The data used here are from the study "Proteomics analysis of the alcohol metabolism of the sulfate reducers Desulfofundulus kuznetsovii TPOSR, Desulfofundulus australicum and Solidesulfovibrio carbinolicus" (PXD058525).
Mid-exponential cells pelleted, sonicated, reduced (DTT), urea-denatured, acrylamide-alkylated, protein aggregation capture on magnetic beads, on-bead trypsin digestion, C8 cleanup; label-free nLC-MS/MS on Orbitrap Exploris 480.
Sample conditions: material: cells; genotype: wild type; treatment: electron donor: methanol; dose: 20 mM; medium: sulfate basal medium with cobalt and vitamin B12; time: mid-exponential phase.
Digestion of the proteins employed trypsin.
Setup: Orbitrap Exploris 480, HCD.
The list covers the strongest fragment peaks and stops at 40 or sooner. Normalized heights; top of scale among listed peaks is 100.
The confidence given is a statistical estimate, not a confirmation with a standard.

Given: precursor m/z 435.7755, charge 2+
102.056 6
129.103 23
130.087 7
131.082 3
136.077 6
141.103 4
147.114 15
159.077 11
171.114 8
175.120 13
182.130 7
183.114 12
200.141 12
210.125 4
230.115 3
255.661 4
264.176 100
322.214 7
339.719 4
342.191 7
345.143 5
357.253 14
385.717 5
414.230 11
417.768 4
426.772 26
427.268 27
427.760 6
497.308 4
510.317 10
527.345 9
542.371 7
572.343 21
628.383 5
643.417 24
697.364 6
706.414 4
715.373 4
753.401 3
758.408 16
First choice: QVTGKPIK
Chance of being right: 99%
Mods: none | Formula: C39H71N11O11 | Theoretical neutral mass: 869.5335 Da | Precursor mass error: +3.4 ppm | Share of listed intensity explained: 35% | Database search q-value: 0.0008 | Protein: Signal recognition particle protein (ffh, A0A4P6HYX9) | Location: 263-270 | Stretches of unproven order: Q1-V2, G4-K5, P6-I7
Labelled peaks: 129.103 is y1-H2O+, 130.087 is y1-NH3+, 147.114 is y1+, 200.141 is a2+, 210.125 is b2-H2O+, 322.214 is y6++, 357.253 is y3+, 426.772 is parent-H2O++, 427.268 is parent-NH3++, 542.371 is y5+, 643.417 is y6+